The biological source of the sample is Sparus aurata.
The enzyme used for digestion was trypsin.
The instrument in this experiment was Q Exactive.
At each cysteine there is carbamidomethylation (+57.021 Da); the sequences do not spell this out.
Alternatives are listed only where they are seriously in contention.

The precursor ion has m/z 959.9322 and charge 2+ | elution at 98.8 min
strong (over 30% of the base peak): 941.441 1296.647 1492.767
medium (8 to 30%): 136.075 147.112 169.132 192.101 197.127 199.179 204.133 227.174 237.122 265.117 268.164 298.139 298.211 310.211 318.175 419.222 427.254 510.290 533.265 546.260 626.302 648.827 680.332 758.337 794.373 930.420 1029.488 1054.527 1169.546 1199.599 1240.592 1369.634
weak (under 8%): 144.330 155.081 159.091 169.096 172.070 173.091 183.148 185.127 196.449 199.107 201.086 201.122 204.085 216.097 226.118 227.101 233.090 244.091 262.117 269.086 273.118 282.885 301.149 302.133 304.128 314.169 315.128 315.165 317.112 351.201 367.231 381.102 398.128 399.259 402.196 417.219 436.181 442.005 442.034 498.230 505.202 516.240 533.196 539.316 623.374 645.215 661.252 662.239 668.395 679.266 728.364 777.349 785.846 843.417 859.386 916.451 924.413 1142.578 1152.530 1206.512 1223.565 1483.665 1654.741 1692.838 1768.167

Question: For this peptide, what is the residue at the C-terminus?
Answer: The residue is lysine (K).

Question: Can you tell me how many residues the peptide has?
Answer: A total of 17 residues.

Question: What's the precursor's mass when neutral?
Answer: The value is 1917.850 Da, the product of (m/z − 1.00728) and 2.

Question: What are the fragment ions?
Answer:
* 941.441 = y8
* 136.075 = immonium Y
* 1240.592 = y11
* 1169.546 = y10
* 533.265 = y5
* 794.373 = y7
* 680.332 = y6
* 1054.527 = y9
* 318.175 = y3
* 419.222 = y4
* 237.122 = a2
* 1369.634 = y12
* 204.133 = y2
* 147.112 = y1
* 265.117 = b2
* 273.118 = internal-TGN
* 516.240 = y5-NH3
* 924.413 = y8-NH3
* 304.128 = b3-H2O
* 662.239 = b6-NH3
* 533.196 = b5-NH3
* 1152.530 = y10-NH3
* 402.196 = y4-NH3
* 1223.565 = y11-NH3
* 301.149 = y3-NH3
* 1654.741 = y15
* 661.252 = b6-H2O
* 1483.665 = y13
* 436.181 = b4
* 679.266 = b6
* 777.349 = y7-NH3
* 315.128 = internal-NEA

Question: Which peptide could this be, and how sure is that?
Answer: YTGNNEADLFNFNTNGK 99%

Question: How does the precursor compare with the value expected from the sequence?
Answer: m/z calculated: 959.9319. Resulting error: +0.3 ppm.